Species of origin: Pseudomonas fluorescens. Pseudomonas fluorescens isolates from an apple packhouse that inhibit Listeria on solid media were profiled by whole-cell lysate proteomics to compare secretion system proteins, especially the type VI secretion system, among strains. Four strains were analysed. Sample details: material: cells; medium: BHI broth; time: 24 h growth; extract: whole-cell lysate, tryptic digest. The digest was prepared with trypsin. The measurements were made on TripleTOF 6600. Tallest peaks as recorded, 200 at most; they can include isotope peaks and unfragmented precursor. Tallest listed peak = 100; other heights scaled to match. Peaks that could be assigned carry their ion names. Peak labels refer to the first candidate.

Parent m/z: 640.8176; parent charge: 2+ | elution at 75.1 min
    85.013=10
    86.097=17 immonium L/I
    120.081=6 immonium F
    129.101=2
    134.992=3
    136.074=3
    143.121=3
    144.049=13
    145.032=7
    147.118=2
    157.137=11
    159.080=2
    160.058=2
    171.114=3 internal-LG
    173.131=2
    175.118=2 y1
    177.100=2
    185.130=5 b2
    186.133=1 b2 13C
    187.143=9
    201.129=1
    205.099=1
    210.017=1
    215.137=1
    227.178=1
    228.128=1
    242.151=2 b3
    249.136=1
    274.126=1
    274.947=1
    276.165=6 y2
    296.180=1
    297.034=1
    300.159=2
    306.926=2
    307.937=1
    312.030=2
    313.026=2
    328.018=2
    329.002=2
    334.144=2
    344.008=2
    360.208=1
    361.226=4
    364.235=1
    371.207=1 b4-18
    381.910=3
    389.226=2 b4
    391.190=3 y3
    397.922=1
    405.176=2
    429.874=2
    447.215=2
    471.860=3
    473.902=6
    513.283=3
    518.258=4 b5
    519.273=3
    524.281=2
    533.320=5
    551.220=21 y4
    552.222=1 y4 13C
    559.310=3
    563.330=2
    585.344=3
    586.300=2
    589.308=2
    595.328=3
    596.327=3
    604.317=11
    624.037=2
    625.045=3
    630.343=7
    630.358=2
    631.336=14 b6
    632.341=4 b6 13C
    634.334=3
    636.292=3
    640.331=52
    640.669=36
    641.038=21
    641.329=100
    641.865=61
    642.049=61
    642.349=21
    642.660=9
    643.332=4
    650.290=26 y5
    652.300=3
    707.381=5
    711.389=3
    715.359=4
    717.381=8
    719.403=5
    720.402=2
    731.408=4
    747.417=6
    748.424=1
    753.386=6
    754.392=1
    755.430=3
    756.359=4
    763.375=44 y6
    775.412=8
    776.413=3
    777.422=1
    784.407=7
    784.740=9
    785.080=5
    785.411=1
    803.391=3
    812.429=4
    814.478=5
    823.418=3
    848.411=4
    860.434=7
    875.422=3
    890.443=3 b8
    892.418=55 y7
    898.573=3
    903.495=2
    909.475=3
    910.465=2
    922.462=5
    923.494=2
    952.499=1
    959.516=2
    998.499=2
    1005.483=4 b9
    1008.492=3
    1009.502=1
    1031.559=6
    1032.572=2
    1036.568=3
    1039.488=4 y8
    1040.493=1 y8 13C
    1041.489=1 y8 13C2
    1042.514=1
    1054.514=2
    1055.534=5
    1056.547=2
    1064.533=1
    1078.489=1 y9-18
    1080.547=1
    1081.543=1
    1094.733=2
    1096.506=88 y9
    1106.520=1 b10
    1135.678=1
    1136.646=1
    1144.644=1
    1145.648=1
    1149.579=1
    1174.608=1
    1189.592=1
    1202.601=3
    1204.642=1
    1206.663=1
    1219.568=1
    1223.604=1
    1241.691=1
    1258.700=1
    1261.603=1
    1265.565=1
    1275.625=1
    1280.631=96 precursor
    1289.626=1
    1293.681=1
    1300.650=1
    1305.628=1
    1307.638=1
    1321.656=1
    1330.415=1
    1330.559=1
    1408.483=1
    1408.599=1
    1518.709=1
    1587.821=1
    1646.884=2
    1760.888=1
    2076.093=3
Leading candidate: ALGFELVC[Carbamidomethyl]DTR
Posterior probability: 0.99
Next best: none found
Modified residues: carbamidomethylation on C8 | Chemical formula: C55H89N15O18S | Mass error: -1.9 ppm | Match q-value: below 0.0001 | Order not shown by the fragments: A1-L2
Likely also present: TGDGC[Carbamidomethyl]GLLIQKPDQFLR, charge 3, m/z 640.00; its peaks: 563.330: y4, 775.412: y6, 1031.559: y8, 1144.644: y9